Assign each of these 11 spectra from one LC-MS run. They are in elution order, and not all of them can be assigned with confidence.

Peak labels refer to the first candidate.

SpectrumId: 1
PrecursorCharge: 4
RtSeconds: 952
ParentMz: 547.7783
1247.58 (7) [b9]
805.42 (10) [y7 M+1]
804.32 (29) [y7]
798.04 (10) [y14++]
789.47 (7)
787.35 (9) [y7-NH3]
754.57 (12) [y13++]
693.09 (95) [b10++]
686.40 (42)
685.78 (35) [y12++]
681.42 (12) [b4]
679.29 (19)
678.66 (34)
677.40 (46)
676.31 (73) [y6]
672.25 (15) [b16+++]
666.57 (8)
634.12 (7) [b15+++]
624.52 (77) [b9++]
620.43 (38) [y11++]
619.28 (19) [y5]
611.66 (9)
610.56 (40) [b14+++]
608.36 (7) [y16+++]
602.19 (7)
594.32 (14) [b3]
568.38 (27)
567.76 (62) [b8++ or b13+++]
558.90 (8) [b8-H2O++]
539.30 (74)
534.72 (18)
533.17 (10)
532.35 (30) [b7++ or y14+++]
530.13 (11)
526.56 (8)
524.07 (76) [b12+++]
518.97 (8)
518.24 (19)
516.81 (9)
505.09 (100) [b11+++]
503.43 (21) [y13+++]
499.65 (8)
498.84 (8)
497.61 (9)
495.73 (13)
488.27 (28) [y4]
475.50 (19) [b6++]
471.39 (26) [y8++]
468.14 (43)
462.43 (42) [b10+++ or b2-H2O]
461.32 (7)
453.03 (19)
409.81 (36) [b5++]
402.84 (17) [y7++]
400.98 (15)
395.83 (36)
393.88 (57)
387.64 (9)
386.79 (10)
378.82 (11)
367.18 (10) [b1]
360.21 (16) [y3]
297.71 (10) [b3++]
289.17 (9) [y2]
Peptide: (+229.16)-HLNSHMNALHQGMQANR
Reliability: 99%
Other candidates: none found
Calculated monoisotopic mass: 2187.0741 Da
Precursor error: +4.6 ppm
Share of listed intensity explained: 63%
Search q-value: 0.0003
Protein: Glucose-6-phosphate 1-dehydrogenase X (G6pdx, Q00612)
Measured neutral mass: 2187.084 Da
Order not fixed by the main ion series: L2-N3, N7-L9

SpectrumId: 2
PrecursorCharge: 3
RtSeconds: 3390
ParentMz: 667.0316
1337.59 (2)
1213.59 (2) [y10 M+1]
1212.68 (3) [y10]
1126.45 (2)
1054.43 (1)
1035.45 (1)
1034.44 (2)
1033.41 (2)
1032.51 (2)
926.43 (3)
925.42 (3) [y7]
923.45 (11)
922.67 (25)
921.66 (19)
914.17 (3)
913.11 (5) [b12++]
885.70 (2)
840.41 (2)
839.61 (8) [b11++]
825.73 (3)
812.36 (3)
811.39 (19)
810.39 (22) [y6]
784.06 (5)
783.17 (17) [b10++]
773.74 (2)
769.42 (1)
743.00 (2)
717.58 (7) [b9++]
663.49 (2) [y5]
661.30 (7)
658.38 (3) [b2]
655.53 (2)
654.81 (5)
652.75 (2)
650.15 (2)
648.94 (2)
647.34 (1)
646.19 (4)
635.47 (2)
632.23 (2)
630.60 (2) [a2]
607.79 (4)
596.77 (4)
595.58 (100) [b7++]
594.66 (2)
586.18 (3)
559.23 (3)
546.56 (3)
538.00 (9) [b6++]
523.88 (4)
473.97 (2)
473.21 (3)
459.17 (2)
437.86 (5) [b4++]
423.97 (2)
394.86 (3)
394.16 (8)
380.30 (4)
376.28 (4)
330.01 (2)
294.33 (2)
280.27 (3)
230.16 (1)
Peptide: (+229.16)-K(+229.16)AESAEDFPMLFR
Reliability: 99%
Other candidates: none found
Calculated monoisotopic mass: 1998.0650 Da
Precursor error: +4.0 ppm
Share of listed intensity explained: 49%
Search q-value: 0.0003
Protein: Acetyl-CoA carboxylase 2 (Acacb, E9Q4Z2)
Measured neutral mass: 1998.073 Da
Order not fixed by the main ion series: K1-A2, A5-E6

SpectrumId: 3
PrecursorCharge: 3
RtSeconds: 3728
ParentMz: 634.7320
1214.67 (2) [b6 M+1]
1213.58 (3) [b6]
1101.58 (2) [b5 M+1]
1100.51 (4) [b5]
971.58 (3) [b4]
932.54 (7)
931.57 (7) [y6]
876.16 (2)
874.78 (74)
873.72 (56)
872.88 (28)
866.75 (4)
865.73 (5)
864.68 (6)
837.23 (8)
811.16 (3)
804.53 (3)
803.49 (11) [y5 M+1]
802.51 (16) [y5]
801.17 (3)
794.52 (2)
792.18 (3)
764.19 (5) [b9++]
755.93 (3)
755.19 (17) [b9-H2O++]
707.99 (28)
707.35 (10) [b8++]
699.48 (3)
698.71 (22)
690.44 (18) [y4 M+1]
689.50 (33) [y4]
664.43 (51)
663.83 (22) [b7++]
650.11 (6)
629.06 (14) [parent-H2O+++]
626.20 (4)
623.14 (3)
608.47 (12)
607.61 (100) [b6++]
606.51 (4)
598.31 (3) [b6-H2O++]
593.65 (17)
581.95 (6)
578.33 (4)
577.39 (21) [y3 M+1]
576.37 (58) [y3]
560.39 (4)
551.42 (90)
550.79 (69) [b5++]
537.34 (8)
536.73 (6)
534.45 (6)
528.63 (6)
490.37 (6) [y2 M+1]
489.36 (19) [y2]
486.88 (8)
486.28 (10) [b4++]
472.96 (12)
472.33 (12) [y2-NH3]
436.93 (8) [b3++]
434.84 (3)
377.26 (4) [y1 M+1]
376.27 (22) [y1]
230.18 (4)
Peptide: (+229.16)-K(+229.16)C(+125.05)GVEIISLK(+229.16)
Reliability: 99%
Other candidates: none found
Calculated monoisotopic mass: 1901.1628 Da
Precursor error: +5.9 ppm
Share of listed intensity explained: 49%
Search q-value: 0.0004
Protein: Long-chain-fatty-acid--CoA ligase 1 (Acsl1, P41216)
Measured neutral mass: 1901.174 Da
Order not fixed by the main ion series: K1-G3

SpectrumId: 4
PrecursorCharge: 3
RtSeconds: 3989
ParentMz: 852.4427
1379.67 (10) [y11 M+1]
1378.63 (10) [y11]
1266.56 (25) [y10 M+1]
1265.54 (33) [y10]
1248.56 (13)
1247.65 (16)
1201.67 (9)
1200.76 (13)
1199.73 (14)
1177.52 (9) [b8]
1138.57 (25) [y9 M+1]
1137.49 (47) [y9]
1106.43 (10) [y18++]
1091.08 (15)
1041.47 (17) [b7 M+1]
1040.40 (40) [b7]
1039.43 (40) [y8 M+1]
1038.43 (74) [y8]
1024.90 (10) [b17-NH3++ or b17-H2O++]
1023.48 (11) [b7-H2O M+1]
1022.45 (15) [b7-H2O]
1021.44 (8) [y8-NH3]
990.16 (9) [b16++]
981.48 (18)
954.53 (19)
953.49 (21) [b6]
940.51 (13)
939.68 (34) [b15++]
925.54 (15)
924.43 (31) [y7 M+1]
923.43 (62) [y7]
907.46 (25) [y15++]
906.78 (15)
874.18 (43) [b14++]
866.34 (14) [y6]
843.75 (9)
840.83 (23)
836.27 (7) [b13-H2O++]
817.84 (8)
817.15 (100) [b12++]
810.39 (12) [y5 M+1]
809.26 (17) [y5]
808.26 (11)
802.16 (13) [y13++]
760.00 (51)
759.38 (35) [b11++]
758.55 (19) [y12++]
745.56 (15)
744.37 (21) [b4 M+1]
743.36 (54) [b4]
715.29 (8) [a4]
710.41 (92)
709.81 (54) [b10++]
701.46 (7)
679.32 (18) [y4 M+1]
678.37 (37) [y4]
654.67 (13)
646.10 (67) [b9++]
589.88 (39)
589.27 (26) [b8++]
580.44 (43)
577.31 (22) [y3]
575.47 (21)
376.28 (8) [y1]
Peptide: (+229.16)-DC(+125.05)GIPLSHLQVDGGMTSNK(+229.16)
Reliability: 99%
Other candidates: none found
Calculated monoisotopic mass: 2554.2925 Da
Precursor error: +5.4 ppm
Share of listed intensity explained: 70%
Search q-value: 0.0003
Protein: Glycerol kinase (Gk, Q64516)
Measured neutral mass: 2554.306 Da
Order not fixed by the main ion series: C2-I4, P5-L6, S17-N18

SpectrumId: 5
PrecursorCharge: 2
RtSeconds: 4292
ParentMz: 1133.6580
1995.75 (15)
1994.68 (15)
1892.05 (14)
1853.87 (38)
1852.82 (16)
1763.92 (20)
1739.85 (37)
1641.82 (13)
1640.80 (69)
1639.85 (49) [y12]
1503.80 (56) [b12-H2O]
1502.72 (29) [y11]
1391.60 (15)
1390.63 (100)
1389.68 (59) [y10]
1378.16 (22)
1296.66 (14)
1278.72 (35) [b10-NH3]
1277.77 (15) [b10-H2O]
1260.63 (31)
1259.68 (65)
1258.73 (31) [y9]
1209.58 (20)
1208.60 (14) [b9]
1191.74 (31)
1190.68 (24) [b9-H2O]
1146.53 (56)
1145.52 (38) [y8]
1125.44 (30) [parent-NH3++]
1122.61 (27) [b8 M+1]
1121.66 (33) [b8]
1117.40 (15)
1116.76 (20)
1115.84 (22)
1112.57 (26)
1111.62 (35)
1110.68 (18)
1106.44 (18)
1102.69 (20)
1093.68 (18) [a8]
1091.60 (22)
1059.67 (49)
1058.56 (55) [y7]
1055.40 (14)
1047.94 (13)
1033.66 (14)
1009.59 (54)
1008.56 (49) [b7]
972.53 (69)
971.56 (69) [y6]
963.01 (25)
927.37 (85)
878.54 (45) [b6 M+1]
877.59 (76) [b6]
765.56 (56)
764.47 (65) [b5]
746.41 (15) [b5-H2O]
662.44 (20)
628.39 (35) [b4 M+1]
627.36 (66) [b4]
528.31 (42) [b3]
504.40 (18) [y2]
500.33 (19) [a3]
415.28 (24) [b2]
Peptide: (+229.16)-ANIVHLMLSSPEQIQK(+229.16)
Reliability: 99%
Other candidates: none found
Calculated monoisotopic mass: 2265.2921 Da
Precursor error: +4.1 ppm
Share of listed intensity explained: 47%
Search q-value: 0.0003
Protein: Exportin-2 (Cse1l, Q9ERK4)
Measured neutral mass: 2265.301 Da
Order not fixed by the main ion series: A1-N2, P11-I14, Q15-K16

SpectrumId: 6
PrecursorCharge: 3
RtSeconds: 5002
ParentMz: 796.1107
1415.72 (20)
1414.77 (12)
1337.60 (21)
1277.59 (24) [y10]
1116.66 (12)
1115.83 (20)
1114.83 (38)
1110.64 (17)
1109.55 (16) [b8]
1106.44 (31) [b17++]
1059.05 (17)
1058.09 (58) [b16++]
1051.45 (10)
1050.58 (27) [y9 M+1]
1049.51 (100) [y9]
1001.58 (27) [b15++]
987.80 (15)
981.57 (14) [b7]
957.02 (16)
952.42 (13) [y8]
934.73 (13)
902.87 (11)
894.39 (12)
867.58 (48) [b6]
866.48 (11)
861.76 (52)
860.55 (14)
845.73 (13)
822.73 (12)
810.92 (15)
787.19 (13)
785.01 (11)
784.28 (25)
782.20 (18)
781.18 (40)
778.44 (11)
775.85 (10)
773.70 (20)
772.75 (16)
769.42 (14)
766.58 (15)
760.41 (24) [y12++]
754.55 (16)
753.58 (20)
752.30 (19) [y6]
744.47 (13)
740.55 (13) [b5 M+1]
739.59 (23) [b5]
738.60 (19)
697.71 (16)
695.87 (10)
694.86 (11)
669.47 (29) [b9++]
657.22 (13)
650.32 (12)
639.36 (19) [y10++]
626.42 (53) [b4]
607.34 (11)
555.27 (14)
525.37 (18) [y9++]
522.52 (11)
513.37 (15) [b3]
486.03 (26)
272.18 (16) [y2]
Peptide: (+229.16)-AVLLLQNQC(+125.05)PSITEHIPR
Reliability: 99%
Other candidates: none found
Calculated monoisotopic mass: 2385.3041 Da
Precursor error: +2.6 ppm
Share of listed intensity explained: 44%
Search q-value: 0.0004
Protein: Lanosterol synthase (Lss, Q8BLN5)
Measured neutral mass: 2385.310 Da
Order not fixed by the main ion series: A1-L3, S11-I12, T13-H15

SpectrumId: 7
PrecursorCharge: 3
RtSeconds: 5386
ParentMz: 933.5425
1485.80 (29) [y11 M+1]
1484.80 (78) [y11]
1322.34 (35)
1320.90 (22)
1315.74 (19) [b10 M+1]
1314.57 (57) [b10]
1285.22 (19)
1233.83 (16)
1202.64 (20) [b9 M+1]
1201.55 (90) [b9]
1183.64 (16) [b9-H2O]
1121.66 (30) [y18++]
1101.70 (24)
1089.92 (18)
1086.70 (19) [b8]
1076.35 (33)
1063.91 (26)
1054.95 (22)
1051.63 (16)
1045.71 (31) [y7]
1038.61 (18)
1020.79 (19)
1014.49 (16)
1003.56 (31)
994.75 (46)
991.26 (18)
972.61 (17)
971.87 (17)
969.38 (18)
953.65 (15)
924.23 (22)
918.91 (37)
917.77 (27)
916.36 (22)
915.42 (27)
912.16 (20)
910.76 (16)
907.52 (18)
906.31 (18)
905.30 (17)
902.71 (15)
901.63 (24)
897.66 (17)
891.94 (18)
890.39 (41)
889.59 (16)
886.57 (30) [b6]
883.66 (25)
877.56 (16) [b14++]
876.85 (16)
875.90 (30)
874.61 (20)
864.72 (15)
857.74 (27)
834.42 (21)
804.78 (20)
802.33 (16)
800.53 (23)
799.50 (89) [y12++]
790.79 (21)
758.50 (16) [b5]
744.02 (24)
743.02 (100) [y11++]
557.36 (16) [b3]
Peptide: (+229.16)-TILSNQTVDIPENVEITLK(+229.16)GR
Reliability: 90%
Other candidates: none found
Calculated monoisotopic mass: 2797.5955 Da
Precursor error: +3.6 ppm
Share of listed intensity explained: 38%
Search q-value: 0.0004
Measured neutral mass: 2797.606 Da
Order not fixed by the main ion series: T1-L3, S4-N5, T7-V8, P11-V14, E15-R21

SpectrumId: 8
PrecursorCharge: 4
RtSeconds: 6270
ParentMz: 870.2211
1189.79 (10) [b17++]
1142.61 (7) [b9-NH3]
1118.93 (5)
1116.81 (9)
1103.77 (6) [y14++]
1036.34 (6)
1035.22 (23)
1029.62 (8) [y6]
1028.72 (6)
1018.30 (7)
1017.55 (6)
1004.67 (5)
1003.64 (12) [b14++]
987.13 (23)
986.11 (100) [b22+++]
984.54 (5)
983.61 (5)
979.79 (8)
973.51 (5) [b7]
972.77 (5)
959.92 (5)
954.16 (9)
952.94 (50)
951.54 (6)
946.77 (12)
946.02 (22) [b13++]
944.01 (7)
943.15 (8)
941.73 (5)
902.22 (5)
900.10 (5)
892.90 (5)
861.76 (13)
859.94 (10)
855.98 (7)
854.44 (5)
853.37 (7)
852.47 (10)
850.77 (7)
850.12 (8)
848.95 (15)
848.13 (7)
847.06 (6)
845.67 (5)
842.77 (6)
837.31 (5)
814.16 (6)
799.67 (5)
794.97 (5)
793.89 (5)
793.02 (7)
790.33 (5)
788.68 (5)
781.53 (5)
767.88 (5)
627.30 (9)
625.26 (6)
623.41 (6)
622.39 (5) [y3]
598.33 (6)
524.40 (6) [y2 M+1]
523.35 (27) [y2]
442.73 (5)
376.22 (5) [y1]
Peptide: (+229.16)-DLTQNTAVSINFK(+229.16)DPQFAEDYVFK(+229.16)
Reliability: 99%
Other candidates: none found
Calculated monoisotopic mass: 3476.8436 Da
Precursor error: +3.4 ppm
Share of listed intensity explained: 34%
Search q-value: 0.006
Protein: 5'-3' exoribonuclease 2 (Xrn2, Q9DBR1)
Measured neutral mass: 3476.855 Da
Order not fixed by the main ion series: D1-A7, V8-I10, N11-K13, P15-F17, E19-Y21

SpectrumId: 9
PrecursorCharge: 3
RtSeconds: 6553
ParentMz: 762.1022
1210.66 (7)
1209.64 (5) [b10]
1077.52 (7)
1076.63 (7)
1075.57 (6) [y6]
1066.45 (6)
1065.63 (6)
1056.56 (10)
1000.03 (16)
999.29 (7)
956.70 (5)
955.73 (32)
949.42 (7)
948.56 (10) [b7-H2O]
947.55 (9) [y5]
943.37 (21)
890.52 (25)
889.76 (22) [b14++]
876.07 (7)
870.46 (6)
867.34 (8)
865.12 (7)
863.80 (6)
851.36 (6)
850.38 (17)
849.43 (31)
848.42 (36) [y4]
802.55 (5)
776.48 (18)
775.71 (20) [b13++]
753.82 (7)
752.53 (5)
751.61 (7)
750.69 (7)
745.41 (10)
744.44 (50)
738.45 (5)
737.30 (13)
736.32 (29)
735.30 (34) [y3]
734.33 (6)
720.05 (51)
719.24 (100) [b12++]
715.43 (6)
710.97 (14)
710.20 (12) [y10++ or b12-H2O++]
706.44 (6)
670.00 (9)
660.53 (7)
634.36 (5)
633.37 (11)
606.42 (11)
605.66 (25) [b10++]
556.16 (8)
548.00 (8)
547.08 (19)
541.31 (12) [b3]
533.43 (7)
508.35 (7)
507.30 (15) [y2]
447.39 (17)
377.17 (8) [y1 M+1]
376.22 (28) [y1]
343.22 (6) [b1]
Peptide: (+229.16)-IPTPLNTSGVQVIC(+125.05)MK(+229.16)
Reliability: 99%
Other candidates: none found
Calculated monoisotopic mass: 2283.2736 Da
Precursor error: +4.9 ppm
Share of listed intensity explained: 37%
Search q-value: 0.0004
Protein: AP-2 complex subunit mu (Ap2m1, P84091)
Measured neutral mass: 2283.285 Da
Order not fixed by the main ion series: P2-T3, P4-V10

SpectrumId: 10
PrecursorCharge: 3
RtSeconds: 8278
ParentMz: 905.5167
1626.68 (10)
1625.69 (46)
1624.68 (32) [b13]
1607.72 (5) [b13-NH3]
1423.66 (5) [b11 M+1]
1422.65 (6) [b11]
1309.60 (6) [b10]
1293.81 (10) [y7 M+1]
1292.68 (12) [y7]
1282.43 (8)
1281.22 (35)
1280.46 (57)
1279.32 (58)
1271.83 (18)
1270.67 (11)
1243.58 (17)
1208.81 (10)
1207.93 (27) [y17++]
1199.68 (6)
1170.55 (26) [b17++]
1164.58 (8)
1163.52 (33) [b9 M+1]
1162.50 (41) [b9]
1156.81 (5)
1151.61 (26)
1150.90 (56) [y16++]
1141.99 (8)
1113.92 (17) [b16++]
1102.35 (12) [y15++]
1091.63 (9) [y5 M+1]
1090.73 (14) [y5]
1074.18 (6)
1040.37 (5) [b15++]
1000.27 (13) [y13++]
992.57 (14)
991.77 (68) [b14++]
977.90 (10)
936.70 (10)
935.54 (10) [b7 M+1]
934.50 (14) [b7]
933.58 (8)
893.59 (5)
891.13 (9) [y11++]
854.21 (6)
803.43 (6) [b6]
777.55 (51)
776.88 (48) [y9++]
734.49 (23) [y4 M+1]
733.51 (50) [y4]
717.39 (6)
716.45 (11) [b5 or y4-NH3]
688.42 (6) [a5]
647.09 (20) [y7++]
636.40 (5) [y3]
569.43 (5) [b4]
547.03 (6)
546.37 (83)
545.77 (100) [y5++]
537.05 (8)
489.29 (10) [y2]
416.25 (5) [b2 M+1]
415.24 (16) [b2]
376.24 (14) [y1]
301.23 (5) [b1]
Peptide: (+229.16)-ANPGFSMLDFLSDK(+229.16)PFIK(+229.16)
Reliability: 99%
Other candidates: none found
Calculated monoisotopic mass: 2713.5122 Da
Precursor error: +5.9 ppm
Share of listed intensity explained: 59%
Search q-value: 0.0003
Protein: Adipocyte plasma membrane-associated protein (Apmap, Q9D7N9)
Measured neutral mass: 2713.528 Da
Order not fixed by the main ion series: L8-D9, S12-D13

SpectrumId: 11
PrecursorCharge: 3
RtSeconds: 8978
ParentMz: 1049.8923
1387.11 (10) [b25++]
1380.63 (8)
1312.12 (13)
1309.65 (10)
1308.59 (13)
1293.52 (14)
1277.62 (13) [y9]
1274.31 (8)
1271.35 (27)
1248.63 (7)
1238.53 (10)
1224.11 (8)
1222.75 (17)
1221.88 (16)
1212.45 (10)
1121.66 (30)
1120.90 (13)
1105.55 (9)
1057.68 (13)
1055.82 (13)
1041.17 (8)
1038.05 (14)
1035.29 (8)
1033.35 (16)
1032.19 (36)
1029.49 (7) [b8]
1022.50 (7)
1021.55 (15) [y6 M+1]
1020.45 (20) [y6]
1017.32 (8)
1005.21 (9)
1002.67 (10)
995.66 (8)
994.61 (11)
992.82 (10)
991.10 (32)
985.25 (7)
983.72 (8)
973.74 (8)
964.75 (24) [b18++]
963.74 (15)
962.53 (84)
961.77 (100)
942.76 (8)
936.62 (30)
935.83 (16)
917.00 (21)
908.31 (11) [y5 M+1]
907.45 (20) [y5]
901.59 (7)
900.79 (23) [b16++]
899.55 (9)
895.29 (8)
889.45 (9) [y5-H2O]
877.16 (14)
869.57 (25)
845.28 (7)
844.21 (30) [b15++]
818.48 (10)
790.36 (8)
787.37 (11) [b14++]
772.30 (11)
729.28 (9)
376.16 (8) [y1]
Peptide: (+229.16)-AQDIEAGDGTTSVVIIAGSLLDSC(+125.05)TK(+229.16)
Reliability: 60%
Other candidates: none found
Measured neutral mass: 3146.655 Da

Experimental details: The sample under study is from Mus musculus. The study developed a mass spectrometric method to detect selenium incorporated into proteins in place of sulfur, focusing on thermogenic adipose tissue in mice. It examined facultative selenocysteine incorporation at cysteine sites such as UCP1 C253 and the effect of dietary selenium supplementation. Proteolytic enzyme: trypsin. Measured on LTQ Orbitrap Velos (CID). Expect fragment mass errors of up to 0.5 m/z.